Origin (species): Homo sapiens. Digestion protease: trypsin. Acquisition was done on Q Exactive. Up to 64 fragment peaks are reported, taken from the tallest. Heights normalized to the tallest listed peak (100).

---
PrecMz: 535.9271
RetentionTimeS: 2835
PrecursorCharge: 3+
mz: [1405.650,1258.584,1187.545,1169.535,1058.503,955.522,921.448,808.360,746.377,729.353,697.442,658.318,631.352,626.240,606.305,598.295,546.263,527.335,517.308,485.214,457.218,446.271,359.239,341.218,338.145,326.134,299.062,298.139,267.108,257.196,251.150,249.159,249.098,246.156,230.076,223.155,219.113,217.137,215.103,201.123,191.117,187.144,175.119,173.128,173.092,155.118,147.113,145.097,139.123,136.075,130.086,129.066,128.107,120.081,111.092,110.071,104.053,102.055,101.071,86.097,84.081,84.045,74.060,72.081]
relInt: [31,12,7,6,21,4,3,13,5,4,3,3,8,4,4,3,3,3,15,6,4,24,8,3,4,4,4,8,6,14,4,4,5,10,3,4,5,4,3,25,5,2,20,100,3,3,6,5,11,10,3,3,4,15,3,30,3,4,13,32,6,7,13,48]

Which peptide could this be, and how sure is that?
TVFAEHISDEC[Propionamide]KR
Estimated confidence: 0.99

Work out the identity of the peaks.
mz,ion
173.128,a2
72.081,V immonium
86.097,L/I immonium
1405.650,y11
110.071,H immonium
201.123,b2
1058.503,y8
175.119,y1
120.081,F immonium
74.060,a1
808.360,y6
1258.584,y10
1187.545,y9
84.045,E-H2O immonium
485.214,internal FAEH
1169.535,y9-H2O
267.108,internal EH
84.081,K-NH3 immonium
249.098,internal EH-H2O
219.113,internal FA
191.117,internal FA-CO
223.155,internal HI-CO
102.055,E immonium
338.145,internal AEH
606.305,y4
251.150,internal HI
921.448,y7

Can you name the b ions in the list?
b2.